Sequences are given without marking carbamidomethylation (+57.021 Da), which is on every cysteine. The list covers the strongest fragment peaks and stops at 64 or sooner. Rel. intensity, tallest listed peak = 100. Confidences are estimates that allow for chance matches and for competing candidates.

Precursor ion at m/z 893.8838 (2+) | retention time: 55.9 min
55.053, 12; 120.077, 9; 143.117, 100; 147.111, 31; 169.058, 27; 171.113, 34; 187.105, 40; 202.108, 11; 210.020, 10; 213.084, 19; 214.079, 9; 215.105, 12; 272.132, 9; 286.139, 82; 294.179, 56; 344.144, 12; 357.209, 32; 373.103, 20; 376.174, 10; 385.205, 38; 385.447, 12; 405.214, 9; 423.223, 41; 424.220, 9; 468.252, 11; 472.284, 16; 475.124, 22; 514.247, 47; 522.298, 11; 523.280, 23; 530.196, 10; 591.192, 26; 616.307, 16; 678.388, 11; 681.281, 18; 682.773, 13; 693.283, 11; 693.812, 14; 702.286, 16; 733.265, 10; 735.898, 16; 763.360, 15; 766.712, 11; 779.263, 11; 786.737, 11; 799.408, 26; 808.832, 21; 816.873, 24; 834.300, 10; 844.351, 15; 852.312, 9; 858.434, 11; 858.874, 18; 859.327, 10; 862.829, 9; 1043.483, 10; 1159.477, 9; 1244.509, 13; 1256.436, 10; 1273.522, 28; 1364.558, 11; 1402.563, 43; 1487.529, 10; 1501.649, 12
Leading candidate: AVDVEDDDEYNVEFK [near certain]
Formula: C77H111N17O32
Theoretical neutral mass: 1785.7581 Da
Mass error: -2.8 ppm
Backbone bonds with an ion: 11 of 14
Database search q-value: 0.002
Source protein: PGF-CTERM sorting domain-containing protein (HFX_2459, I3R7D4)
Taxon: Haloferax mediterranei
Annotated peaks:
* 147.111 = y1
* 294.179 = y2
* 423.223 = y3
* 522.298 = y4
* 799.408 = y6
* 1043.483 = y8
* 1273.522 = y10
* 1402.563 = y11
* 1501.649 = y12
* 808.832 = y13(2+)
* 171.113 = b2
* 286.139 = b3
* 385.205 = b4
* 514.247 = b5
* 859.327 = b8
* 1364.558 = b12
* 405.214 = y3-18
* 693.283 = y11-17(2+)
* 143.117 = a2
* 215.105 = int(VD)
* 344.144 = int(DVE)

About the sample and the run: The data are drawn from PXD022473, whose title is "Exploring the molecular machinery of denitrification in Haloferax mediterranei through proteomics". The sample under study is from Haloferax mediterranei ATCC 33500. Sample conditions: strain: R-4 (ATCC 33500); material: membrane fraction (detergent micelles); genotype: wild type; treatment: anaerobic with 50 mM nitrate (denitrifying); time: 6 days anaerobic incubation; medium: 20% salt water with 0.5% yeast extract; extract: Triton X-100 solubilised membrane proteins; method: reversed-phase peptide LC, positive ESI QTOF, Auto MS/MS. Protein cleavage by trypsin. Fragmentation mode: CID.